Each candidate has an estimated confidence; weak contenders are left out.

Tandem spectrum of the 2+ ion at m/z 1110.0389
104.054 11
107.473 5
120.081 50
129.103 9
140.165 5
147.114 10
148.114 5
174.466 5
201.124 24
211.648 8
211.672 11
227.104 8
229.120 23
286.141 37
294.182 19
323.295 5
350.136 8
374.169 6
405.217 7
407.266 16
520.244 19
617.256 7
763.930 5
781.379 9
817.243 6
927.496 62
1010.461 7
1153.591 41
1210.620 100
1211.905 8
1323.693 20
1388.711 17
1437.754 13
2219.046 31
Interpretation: DLGFSDFNLGPEPEFFLFK (very strong, 99%)
PTMs: none; Bond coverage: 11 of 18; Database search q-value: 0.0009; Source protein: Glutamine synthetase (glnA, P12425); Position in protein: 121-139; Order not shown by the fragments: D1-L2, F4-S5, D6-F7, P11-E12, P13-F16
Explained peaks: immonium F 120.081; y1-H2O 129.103; y1 147.114; a2 201.124; PE internal 227.104; b2 229.120; b3 286.141; y2 294.182; FSD internal 350.136; PEF internal 374.169; LGFS internal 405.217; y3 407.266; b5 520.244; b6-H2O 617.256; y7 927.496; y9 1153.591; y10 1210.620; y11 1323.693; y12 1437.754

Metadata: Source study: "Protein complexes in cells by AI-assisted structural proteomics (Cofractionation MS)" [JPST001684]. The biological material was derived from Bacillus subtilis subsp. subtilis str. 168. Sample conditions: strain: 168. The digestion used trypsin. Mass spectrometer used: Q Exactive.